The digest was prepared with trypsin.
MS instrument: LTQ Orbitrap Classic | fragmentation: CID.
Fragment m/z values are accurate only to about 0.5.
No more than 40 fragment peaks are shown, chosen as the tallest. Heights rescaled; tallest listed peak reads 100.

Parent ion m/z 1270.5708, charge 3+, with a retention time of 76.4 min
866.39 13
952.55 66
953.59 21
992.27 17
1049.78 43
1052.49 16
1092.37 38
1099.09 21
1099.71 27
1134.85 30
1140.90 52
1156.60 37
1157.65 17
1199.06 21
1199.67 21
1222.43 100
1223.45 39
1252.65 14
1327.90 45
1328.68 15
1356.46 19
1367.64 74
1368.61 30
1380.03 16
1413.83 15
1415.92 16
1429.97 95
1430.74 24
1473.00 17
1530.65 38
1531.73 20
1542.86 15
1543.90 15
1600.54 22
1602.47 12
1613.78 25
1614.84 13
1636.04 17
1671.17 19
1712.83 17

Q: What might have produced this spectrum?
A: AAAAGEHEEWSLDYPHFADVAEQEGFPMIAAMYR
Assignment confidence: 99%

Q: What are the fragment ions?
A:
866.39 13 b9
952.55 66 y8
953.59 21 y8+i
992.27 17 b18²⁺
1049.78 43 b19²⁺
1052.49 16 b10
1092.37 38 y19²⁺
1099.09 21 b20²⁺
1099.71 27 n/a
1134.85 30 b21²⁺
1140.90 52 y20²⁺
1156.60 37 y10
1157.65 17 y10+i
1199.06 21 b22²⁺
1199.67 21 n/a
1222.43 100 y21²⁺
1223.45 39 n/a
1252.65 14 b12
1327.90 45 b24²⁺
1328.68 15 n/a
1356.46 19 b25²⁺
1367.64 74 b13
1368.61 30 b13+i
1380.03 16 y24²⁺
1413.83 15 y12
1415.92 16 n/a
1429.97 95 b26²⁺
1430.74 24 n/a
1473.00 17 y25²⁺
1530.65 38 b14
1531.73 20 b14+i
1542.86 15 y13
1543.90 15 n/a
1600.54 22 b29²⁺
1602.47 12 n/a
1613.78 25 y14
1614.84 13 y14+i
1636.04 17 b30²⁺
1671.17 19 b31²⁺
1712.83 17 y15